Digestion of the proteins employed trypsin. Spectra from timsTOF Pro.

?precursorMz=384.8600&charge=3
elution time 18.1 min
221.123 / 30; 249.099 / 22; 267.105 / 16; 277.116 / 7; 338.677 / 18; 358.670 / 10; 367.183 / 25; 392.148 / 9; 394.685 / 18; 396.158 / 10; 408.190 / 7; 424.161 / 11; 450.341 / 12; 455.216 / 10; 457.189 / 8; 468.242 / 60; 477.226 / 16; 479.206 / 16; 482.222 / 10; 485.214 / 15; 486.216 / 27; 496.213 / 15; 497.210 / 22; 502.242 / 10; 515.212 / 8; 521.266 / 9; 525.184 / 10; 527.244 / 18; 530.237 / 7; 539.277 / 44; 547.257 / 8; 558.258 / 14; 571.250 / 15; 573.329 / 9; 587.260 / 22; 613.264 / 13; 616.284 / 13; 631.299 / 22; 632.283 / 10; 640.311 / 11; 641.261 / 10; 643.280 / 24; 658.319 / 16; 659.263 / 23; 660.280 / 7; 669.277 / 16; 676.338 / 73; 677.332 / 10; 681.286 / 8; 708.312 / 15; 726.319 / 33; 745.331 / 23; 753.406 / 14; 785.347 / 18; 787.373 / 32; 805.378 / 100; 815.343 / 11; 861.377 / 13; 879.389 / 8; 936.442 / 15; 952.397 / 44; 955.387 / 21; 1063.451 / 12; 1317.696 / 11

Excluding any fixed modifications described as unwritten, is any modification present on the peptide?
Nope.

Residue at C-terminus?
Lysine (K)

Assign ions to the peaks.
338.68 is y6++, 394.69 is y7-NH3++, 468.24 is y4+, 477.23 is b4+, 485.21 is int. FEHA, 521.27 is y5-H2O+, 527.24 is y9++, 539.28 is y5+, 658.32 is y6-H2O+, 676.34 is y6+, 787.37 is y7-H2O+, 805.38 is y7+

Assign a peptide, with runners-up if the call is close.
VTFEHATGYK - 0.99